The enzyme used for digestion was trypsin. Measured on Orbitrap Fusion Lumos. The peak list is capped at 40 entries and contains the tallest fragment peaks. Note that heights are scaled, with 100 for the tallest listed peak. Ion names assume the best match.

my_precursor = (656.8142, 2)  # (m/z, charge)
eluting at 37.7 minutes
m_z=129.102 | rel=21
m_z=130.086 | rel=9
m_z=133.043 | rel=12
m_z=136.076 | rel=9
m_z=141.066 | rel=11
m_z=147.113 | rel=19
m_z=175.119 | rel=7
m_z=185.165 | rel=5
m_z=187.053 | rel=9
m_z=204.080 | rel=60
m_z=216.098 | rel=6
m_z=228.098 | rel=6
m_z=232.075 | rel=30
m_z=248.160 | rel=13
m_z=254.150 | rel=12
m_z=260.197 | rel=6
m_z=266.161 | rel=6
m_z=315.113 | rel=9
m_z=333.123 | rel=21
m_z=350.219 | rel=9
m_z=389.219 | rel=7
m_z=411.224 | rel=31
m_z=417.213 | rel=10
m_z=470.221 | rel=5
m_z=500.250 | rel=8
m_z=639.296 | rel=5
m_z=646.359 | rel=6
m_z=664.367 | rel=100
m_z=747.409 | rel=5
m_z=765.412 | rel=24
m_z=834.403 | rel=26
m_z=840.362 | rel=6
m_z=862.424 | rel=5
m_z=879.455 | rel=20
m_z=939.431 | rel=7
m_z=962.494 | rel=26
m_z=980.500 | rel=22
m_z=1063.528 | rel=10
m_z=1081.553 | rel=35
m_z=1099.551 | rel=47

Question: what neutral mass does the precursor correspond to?
Neutral mass = 2 × (m/z − 1.00728) = 1311.614 Da.

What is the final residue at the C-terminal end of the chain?
Lysine (K).

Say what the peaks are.
129.102 [y1-H2O], 130.086 [y1-NH3], 133.043 [a1], 136.076 [Y immonium], 147.113 [y1], 204.080 [a2], 216.098 [int. TN], 232.075 [b2], 248.160 [y2], 254.150 [int. PGV], 315.113 [b3-H2O], 333.123 [b3], 411.224 [y3], 417.213 [int. PGVY], 646.359 [y6-H2O], 664.367 [y6], 747.409 [y7-H2O], 765.412 [y7], 862.424 [y8-NH3], 879.455 [y8], 962.494 [y9-H2O], 980.500 [y9], 1081.553 [y10]

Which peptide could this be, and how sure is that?
C[Carbamidomethyl]ATTNTPGVYTK
Confidence in the match: 99%

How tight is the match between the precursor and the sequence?
The deviation from the calculated m/z of 656.8137 is +0.7 ppm.

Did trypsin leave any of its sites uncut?
Missed sites: 0.

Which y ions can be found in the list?
y1, y2, y3, y6, y7, y8, y9 and y10.

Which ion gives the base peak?
The peak at m/z 664.367 belongs to y6, i.e. the last 6 residues (PGVYTK), charge 1+.